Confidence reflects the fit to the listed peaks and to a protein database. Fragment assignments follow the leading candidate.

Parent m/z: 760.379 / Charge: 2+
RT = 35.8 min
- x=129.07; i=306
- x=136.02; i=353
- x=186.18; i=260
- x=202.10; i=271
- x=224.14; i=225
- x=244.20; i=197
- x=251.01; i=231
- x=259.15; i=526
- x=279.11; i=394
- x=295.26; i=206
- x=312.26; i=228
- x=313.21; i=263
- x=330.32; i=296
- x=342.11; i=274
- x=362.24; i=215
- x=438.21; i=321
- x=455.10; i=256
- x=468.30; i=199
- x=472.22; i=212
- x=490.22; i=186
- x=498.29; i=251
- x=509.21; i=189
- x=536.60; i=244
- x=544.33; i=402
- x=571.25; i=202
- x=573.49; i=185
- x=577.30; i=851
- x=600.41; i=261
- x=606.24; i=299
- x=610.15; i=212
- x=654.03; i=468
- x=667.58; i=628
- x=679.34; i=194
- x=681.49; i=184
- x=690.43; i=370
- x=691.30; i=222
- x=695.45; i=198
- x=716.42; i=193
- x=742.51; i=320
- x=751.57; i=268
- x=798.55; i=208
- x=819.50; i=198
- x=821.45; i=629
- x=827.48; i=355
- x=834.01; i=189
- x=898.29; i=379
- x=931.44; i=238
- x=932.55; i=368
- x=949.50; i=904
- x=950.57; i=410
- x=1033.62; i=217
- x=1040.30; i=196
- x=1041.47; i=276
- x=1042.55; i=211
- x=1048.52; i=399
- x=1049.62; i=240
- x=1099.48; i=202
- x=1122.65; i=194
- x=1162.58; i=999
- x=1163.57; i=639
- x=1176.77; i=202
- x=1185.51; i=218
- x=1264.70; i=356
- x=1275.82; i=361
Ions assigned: 362.24 y4, 490.22 y5 +Q, 577.30 y6 +S, 690.43 y7 +I, 821.45 y8 +M, 949.50 y9 +Q, 1048.52 y10 +V, 1162.58 y11 +N, 202.10 b2 +SN, 259.15 b3 +G, 472.22 b5 +VN, 571.25 b6 +V, 129.07 y1-H2O, 931.44 y9-H2O, 751.57 p-H2O++, 950.57 y9 isotope, 1049.62 y10 isotope, 1163.57 y11 isotope
Suggested sequence: SNGVNVQMISQGASK - 99%
Chemical formula: C61H106N20O23S | Intensity explained: 39% | Bonds covered: 10 of 14 | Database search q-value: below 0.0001 | Stretches of unproven order: S1-N2, G12-K15

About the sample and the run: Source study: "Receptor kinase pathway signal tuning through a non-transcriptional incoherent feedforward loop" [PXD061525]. The sample material stems from Arabidopsis thaliana. Sample conditions: treatment: CLE45 peptide; material: roots; dose: 20 nM; time: 3 h treatment; extract: anti-GFP immunoprecipitate, gel lane 15-250 kDa. Digestion enzyme: trypsin. Spectrometer: Orbitrap Fusion. Fragment m/z values are accurate only to about 0.5.